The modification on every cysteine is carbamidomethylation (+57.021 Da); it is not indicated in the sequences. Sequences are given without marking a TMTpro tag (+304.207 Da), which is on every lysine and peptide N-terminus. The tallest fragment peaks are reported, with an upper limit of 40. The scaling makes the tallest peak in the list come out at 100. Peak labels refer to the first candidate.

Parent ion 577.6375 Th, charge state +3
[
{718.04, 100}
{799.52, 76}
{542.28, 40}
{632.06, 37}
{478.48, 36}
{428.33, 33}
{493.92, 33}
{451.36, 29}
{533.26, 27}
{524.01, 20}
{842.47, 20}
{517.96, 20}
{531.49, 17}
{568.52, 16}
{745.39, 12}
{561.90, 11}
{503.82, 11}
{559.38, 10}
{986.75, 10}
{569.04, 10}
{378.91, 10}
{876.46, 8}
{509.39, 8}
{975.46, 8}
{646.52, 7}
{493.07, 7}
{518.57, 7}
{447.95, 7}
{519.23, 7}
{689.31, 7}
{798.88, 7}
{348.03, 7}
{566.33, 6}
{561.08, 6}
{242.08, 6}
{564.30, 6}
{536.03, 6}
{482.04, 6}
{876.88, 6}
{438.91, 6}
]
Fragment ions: 745.39 [y6+] | 876.46 [y7+] | 975.46 [y8+] | 531.49 [b2+] | 378.91 [b4++] | 428.33 [b5++] | 986.75 [b6+] | 493.92 [b6++] | 632.06 [b8++] | 718.04 [b10++] | 799.52 [b11++] | 564.30 [y5-H2O+] | 566.33 [b7-H2O++]
Candidate sequences:
  LLPQVMYLDGYD - probable, 90%
Modifications: only the fixed ones; Molecular formula: C74[13C]7H124N14[15N]2O23S; Matched intensity: 50%; From protein: Acidic leucine-rich nuclear phosphoprotein 32 family member A (Anp32a, O35381); Measured neutral mass: 1729.891 Da; Peptide ends: one end was not made by the enzyme; Order not fixed by the main ion series: L1-L2, P3-Q4, Y7-L8, D9-G10

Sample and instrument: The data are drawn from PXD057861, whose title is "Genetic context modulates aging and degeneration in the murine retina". The biological material was derived from Mus musculus. The proteins were cleaved with trypsin. Mass spectrometer Orbitrap Eclipse, fragmentation CID. Fragments were measured at unit resolution, so match them within 0.5 m/z.